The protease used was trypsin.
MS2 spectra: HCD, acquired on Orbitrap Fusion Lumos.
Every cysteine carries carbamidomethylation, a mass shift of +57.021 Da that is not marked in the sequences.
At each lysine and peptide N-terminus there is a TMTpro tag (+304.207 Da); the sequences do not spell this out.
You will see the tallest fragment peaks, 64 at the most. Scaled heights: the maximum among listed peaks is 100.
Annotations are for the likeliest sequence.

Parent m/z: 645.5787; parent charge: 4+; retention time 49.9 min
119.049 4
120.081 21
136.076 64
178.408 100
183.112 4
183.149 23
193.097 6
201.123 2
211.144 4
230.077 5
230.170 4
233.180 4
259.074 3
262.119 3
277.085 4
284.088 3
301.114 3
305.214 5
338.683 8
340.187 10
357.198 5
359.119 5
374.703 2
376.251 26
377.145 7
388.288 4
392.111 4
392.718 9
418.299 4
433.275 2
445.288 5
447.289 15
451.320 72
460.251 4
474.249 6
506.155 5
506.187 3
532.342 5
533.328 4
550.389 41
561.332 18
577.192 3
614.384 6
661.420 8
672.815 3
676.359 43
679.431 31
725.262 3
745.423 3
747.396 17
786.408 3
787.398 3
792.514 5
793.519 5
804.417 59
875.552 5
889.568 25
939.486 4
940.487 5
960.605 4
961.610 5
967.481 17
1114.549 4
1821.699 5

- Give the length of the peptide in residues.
  It contains 18 residues.

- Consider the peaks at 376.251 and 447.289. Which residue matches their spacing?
  The spacing comes out at 71.038. That corresponds to alanine (A), residue mass 71.037.

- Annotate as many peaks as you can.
  451.320 (y1 +K), 550.389 (y2 +V), 679.431 (y3 +E), 792.514 (y4 +I), 889.568 (y5 +P), 445.288 (y5(2+)), 960.605 (y6 +A), 376.251 (b1 +A), 447.289 (b2 +A), 561.332 (b3 +N), 676.359 (b4 +D), 747.396 (b5 +A), 804.417 (b6 +G), 967.481 (b7 +Y), 1114.549 (b8 +F), 661.420 (y3-H2O), 786.408 (b6-H2O), 787.398 (b6-NH3), 939.486 (a7), 183.149 (int(PI-CO)), 211.144 (int(PI)), 230.077 (int(ND)), 259.074 (int(EM(ox)-H2O)), 262.119 (int(FN)), 277.085 (int(EM(ox))), 301.114 (int(AND)), 340.187 (int(PIE)), 359.119 (int(NDE)), 377.145 (int(FND)), 392.111 (int(DEM(ox))), 506.155 (int(NDEM(ox))), 506.187 (int(FNDE)), 120.081 (imm(F)), 136.076 (imm(Y)), 305.214 (whole tag), 961.610 (y6 iso1)

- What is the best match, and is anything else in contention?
  AANDAGYFNDEM(ox)APIEVK (very strong)

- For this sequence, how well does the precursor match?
  Calc. m/z 645.5790, error -0.5 ppm.

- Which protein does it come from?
  3-ketoacyl-CoA thiolase, mitochondrial (ACAA2, P42765), residues 192 to 209.